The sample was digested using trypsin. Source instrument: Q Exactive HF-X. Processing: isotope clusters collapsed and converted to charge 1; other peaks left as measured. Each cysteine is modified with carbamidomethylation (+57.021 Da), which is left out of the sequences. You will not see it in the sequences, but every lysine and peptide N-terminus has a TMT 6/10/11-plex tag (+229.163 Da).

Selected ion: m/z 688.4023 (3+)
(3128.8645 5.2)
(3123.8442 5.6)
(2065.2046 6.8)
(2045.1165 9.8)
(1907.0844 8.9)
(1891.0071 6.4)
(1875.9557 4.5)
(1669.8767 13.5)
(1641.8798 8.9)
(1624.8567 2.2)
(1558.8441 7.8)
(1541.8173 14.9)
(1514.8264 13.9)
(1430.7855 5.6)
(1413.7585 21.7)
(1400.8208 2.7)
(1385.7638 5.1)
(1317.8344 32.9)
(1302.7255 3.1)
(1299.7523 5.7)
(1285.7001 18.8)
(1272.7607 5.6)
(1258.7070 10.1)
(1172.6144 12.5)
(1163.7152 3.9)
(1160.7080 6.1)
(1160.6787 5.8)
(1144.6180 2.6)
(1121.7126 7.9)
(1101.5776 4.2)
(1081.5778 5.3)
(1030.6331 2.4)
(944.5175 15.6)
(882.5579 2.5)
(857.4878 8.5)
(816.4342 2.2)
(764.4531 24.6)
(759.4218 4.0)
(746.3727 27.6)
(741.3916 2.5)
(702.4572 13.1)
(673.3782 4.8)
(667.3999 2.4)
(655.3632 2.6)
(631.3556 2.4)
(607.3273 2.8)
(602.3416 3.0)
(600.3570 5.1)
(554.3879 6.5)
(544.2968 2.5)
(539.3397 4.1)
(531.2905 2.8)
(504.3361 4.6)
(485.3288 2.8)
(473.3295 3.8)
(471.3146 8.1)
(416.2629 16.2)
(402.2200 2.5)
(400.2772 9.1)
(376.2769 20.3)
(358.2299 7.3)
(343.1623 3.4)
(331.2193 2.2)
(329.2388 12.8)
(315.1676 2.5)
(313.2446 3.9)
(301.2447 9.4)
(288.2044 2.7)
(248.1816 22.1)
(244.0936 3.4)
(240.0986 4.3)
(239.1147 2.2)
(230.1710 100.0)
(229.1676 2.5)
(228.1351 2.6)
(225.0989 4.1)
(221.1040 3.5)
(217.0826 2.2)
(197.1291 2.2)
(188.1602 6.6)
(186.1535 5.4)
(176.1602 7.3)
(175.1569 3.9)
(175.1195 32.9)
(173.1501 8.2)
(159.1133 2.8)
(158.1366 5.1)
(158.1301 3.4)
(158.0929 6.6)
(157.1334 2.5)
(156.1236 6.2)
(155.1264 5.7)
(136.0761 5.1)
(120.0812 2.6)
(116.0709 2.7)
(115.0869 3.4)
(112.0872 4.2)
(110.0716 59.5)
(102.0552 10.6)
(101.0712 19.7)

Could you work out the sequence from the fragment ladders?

Taking the precursor at m/z 688.4023 with its charge of 3+, we get a neutral mass of 2062.185 Da.

The y series goes from the C-terminus, and its starting value is water plus a proton (19.018):
y1 376.2769: +357.2591 = K(+229.16)
y2 504.3361: +128.0592 = Q
y3 667.3999: +163.0638 = Y
y4 764.4531: +97.0532 = P
y5 1121.7126: +357.2595 = K(+229.16)
y7 1317.8344: +196.1218 = a gap (could be P + V, in either order)
End of the y ladder to MH+: 745.36 = unidentified residues

b ions, from the N-terminus, starting at a proton (1.007):
b1 329.2388: +328.2315 = V with the terminal +229.16
b2 400.2772: +71.0384 = A
b3 471.3146: +71.0374 = A
b5 746.3727: +275.0581 = a gap (could be C(+57.02) + D, in either order)
b 1299.7523: +553.3796 = unidentified residues

Partial sequence: VAA(275.0581 Da)(196.1218 Da)KPYQK.

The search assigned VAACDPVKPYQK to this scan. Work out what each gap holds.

The gap of 275.0581 is C[Carbamidomethyl]D, calculated 275.058.
The gap of 196.1218 is PV, calculated 196.121.
Its calculated mass is 2062.185 Da, and the precursor gives 2062.185.

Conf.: confident
Peak identities: 376.2769 -> y1+ +K, 504.3361 -> y2+ +Q, 667.3999 -> y3+ +Y, 764.4531 -> y4+ +P, 1121.7126 -> y5+ +K, 1317.8344 -> y7+ +PV, 329.2388 -> b1+ +V, 400.2772 -> b2+ +A, 471.3146 -> b3+ +A, 746.3727 -> b5+ +CD, 1299.7523 -> b8+ +PVK, 301.2447 -> a1+, 101.0712 -> Q immonium, 136.0761 -> Y immonium, 230.1710 -> cleaved tag